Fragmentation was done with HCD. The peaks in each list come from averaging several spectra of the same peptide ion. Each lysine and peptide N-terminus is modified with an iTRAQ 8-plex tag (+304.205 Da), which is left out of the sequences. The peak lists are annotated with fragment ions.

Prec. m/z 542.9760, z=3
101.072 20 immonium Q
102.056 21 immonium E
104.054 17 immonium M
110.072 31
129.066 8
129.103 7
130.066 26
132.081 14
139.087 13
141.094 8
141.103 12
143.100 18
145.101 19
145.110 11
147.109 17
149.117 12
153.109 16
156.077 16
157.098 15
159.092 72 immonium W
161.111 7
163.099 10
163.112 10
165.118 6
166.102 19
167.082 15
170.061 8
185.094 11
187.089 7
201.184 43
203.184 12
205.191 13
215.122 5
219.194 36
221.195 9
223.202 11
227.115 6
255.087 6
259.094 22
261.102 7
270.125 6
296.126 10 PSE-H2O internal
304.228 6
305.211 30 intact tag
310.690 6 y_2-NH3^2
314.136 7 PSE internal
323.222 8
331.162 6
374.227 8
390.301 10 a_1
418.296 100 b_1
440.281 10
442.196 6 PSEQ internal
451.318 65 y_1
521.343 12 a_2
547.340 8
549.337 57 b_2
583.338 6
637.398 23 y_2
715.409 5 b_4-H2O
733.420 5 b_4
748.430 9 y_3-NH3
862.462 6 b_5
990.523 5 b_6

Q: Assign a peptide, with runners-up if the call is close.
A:
* LMPSEQWK, probability 99%

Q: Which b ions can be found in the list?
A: b1, b2, b4, b5 and b6.

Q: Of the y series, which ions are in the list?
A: y1 and y2.

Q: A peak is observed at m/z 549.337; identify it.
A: Peak m/z 549.337 -> b_2: the first 2 residues (LM), charge 1+.

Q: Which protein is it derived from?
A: Xanthine-guanine phosphoribosyltransferase (gpt, P0A9M5), residues 23 to 30.